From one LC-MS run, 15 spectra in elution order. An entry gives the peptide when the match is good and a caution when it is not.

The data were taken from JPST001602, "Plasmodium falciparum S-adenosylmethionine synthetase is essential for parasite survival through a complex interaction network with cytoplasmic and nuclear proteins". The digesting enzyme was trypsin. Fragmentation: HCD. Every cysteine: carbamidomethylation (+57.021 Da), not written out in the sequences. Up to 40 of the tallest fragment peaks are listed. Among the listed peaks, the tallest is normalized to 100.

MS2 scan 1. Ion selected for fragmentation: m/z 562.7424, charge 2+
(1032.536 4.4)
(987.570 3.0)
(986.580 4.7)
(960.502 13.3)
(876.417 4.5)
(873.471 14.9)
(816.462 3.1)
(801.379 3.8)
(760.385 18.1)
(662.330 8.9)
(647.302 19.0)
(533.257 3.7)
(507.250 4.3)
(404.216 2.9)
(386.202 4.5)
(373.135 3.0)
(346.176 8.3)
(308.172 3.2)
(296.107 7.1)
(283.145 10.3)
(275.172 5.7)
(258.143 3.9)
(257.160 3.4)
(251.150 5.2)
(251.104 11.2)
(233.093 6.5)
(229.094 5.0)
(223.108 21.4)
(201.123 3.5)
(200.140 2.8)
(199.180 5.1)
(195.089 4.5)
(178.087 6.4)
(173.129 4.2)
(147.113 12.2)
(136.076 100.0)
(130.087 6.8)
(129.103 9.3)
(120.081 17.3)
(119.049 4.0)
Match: CYADYAFSK
Probability: 0.35
Close rivals: anything else (0.65)
What each peak is: imm. F = 120.08, y1-H2O = 129.10, y1-NH3 = 130.09, imm. Y = 136.08, y1 = 147.11, a2 = 296.11, y7 = 801.38
Probable co-eluting peptide: YSLLNEEQK, 2+, precursor 562.29. Ions: b2 = 251.10, y2 = 275.17, y3 = 404.22, y4 = 533.26, y5 = 647.30, y6 = 760.39, y7 = 873.47, y8 = 960.50

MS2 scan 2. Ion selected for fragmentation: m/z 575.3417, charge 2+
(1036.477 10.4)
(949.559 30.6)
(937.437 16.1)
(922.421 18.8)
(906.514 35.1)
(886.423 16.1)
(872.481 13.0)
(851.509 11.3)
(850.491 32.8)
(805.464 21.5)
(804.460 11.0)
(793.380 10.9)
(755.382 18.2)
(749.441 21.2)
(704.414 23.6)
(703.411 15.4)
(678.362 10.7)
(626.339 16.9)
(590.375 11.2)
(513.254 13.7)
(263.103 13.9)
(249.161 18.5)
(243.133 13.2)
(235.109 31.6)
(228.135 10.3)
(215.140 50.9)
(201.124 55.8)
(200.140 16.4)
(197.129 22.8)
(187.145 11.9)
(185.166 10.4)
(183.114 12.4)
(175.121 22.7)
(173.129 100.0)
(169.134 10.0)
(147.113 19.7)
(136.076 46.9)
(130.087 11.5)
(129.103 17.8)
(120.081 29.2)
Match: SIVTTTTTVVK
Probability: 0.90
Close rivals: none in contention
Formula: C50H92N12O18
What each peak is: y1-H2O = 129.10, y1-NH3 = 130.09, y1 = 147.11, a2 = 173.13, b2-H2O = 183.11, b2 = 201.12, y7 = 749.44, y8 = 850.49, y9 = 949.56

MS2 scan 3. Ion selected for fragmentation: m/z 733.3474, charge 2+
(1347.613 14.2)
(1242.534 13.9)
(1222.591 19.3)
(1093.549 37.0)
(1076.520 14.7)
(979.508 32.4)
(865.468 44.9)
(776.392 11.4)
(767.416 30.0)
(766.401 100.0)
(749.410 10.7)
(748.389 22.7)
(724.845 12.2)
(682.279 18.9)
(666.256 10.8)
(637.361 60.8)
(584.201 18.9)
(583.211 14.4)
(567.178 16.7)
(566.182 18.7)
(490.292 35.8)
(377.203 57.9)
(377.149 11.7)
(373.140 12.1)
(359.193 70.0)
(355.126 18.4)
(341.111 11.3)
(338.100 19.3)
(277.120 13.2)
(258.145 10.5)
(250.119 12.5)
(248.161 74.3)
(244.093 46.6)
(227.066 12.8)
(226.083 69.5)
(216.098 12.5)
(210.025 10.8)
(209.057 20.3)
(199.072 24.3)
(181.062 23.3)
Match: ENENNVEFIETK
Probability: 0.99
Close rivals: none in contention
Formula: C62H96N16O25
What each peak is: a2 = 216.10, b2-H2O = 226.08, b2-NH3 = 227.07, b2 = 244.09, y2 = 248.16, EF internal = 277.12, b3-H2O = 355.13, y3-H2O = 359.19, b3 = 373.14, y3 = 377.20, y4 = 490.29, b5-H2O = 583.21, b5-NH3 = 584.20, y5 = 637.36, b6-H2O = 682.28, y6-H2O = 748.39, y6 = 766.40, y7 = 865.47, y8 = 979.51, y9-NH3 = 1076.52, y9 = 1093.55, y10 = 1222.59

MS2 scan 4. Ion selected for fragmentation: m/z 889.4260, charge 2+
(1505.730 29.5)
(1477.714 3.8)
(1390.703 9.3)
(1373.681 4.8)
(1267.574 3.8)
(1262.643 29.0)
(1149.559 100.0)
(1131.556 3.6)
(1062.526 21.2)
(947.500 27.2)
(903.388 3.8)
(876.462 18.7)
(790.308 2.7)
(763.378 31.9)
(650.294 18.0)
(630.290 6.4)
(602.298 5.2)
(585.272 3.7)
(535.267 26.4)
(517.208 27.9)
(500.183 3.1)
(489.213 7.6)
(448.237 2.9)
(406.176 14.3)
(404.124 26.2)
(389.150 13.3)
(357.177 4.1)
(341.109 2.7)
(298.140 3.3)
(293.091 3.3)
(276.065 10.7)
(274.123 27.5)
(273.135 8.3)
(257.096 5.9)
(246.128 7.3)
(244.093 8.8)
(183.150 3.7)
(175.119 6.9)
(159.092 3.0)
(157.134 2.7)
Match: NWPIDEDINIYEEK
Probability: 0.60
Close rivals: SGWGELSASTEWKDPK (0.05); anything else (0.35)
More than one peptide fits the precursor and some of the fragments.
What each peak is (best match): imm. W = 159.09, a2 = 273.14, y10 = 1267.57, y12 = 1477.71

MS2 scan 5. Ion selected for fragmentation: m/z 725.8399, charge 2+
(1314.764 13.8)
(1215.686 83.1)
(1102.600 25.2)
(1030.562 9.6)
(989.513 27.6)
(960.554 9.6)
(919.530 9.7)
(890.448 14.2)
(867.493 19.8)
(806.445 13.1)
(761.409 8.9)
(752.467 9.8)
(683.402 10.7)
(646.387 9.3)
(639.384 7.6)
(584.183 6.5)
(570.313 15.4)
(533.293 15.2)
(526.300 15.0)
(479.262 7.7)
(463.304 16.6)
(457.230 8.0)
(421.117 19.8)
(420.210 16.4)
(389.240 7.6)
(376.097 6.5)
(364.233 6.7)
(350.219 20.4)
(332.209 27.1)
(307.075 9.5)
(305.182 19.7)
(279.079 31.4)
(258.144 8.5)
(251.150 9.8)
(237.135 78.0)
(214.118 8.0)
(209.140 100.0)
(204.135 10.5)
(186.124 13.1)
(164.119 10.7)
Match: unassigned
Seems to contain ions of: HVLIVEDIIDTGK, 2+, precursor 726.41. Ions: y2 = 204.14, b2 = 237.14, y3 = 305.18, b3 = 350.22, y4 = 420.21, b4 = 463.30, y5 = 533.29, y7 = 761.41, b7 = 806.45, y8 = 890.45, b8 = 919.53, y9 = 989.51, y10 = 1102.60, y11 = 1215.69

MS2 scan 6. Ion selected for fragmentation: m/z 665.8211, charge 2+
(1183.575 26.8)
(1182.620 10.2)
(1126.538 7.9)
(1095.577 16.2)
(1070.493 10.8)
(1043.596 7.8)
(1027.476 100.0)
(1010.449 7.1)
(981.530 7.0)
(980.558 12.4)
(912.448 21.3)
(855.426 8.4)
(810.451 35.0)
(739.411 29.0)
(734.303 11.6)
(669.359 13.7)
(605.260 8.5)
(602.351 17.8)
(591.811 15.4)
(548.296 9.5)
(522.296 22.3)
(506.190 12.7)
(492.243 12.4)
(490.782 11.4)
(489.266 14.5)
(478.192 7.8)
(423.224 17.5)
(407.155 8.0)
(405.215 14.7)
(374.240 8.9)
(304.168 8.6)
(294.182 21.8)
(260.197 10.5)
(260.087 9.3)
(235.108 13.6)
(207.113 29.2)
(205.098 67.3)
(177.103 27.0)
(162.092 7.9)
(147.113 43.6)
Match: unassigned

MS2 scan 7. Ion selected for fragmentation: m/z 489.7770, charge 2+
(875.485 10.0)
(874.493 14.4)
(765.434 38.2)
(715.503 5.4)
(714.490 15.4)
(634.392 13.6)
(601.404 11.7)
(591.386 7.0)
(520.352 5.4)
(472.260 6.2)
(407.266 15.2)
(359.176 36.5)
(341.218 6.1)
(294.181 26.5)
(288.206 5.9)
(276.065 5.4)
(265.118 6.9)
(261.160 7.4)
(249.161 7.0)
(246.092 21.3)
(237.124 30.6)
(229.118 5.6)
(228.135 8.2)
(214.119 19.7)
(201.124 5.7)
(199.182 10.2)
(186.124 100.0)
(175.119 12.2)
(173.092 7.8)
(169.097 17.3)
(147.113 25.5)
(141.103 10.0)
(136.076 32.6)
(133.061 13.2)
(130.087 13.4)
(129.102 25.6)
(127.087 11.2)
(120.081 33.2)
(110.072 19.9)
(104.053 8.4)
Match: NVMNIIFK
Probability: 0.98
Close rivals: none in contention
Formula: C45H75N11O11S
What each peak is: imm. M = 104.05, imm. F = 120.08, y1-H2O = 129.10, y1-NH3 = 130.09, y1 = 147.11, a2 = 186.12, b2 = 214.12, NI internal = 228.14, MN internal = 246.09, IF internal = 261.16, y2 = 294.18, NII internal = 341.22, MNI internal = 359.18, y3 = 407.27, MNII internal = 472.26, y4 = 520.35, y5 = 634.39, y6 = 765.43

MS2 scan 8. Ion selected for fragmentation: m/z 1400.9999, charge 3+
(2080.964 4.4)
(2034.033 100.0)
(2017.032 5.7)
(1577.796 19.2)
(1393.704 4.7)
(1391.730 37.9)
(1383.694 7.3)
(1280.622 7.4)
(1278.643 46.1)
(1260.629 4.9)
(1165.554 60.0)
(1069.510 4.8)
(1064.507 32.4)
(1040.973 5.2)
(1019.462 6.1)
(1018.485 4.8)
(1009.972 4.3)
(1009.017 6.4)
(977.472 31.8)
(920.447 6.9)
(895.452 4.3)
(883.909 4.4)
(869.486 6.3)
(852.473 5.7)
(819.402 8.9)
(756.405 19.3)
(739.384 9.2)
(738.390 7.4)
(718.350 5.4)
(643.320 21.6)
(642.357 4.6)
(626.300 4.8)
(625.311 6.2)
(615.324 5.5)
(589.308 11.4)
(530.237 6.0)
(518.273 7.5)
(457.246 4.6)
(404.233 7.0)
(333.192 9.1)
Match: none found

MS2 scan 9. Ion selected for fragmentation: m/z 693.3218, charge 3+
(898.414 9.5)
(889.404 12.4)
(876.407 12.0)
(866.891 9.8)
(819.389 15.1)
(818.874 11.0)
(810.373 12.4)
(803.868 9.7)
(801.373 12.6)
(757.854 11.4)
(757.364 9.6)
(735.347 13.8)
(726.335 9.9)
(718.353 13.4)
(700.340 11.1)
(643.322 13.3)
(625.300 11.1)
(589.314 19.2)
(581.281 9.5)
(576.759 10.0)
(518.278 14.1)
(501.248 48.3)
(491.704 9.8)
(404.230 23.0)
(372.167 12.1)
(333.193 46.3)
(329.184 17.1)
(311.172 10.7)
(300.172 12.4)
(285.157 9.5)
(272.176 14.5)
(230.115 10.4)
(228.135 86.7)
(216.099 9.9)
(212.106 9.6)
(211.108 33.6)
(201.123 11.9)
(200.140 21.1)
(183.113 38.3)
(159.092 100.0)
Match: no peptide assigned

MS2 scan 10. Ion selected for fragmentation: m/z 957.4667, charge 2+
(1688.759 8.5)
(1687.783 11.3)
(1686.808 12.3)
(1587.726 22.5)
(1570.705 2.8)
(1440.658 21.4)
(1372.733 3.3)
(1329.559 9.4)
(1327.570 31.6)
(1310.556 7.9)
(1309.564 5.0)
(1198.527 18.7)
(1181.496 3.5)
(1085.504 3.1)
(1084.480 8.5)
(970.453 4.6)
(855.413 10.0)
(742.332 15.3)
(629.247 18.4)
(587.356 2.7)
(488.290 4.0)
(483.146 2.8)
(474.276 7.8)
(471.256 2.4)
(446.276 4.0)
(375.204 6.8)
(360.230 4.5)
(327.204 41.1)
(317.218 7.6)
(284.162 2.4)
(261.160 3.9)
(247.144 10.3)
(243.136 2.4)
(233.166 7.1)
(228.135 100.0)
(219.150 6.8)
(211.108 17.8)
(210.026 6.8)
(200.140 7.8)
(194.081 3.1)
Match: unidentified

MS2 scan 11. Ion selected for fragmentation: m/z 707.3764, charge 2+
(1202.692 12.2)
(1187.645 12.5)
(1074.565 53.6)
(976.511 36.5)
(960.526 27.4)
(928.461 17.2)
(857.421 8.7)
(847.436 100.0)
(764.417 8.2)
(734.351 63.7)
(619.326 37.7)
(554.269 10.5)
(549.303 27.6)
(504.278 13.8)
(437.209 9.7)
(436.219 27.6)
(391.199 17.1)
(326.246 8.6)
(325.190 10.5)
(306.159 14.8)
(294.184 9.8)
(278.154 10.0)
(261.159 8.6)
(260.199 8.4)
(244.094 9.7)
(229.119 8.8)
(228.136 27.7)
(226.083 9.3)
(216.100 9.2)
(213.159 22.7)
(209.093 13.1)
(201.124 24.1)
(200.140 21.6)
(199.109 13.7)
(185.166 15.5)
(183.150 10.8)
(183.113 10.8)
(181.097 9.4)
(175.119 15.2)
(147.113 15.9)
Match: none found

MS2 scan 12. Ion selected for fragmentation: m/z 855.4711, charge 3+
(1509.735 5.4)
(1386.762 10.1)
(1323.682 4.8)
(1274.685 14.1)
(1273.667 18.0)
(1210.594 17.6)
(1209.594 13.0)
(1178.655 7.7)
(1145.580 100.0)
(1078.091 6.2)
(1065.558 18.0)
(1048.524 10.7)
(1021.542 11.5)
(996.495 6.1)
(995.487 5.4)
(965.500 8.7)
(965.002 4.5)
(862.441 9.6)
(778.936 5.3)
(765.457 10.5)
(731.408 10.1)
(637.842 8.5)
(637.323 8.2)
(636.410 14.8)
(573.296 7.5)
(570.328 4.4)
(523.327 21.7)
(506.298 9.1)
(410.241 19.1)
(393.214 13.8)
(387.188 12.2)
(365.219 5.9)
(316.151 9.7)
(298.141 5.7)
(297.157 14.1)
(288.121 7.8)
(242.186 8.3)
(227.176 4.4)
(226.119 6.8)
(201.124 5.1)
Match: unknown

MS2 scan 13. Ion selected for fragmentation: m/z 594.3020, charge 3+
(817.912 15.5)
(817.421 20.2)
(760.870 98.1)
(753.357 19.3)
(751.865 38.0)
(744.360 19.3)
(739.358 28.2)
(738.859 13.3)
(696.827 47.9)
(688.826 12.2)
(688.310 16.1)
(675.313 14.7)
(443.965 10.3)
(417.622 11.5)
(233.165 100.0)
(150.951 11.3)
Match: unidentified

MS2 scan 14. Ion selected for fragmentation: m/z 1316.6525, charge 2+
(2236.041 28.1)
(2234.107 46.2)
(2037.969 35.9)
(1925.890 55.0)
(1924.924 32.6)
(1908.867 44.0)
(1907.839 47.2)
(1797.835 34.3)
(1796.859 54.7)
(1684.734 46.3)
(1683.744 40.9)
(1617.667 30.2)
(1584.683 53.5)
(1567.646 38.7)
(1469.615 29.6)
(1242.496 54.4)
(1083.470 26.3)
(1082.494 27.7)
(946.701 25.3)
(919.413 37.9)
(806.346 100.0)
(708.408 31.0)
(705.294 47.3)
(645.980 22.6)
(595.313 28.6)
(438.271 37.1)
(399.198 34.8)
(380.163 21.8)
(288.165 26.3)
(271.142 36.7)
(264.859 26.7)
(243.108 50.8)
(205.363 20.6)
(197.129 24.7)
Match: no confident match

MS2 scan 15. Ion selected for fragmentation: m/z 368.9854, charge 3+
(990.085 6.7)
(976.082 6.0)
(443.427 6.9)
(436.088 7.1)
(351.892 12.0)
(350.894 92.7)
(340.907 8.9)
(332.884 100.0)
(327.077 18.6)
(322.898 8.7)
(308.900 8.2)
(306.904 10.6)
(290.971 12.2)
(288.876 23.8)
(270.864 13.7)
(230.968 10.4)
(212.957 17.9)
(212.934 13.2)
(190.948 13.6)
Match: unknown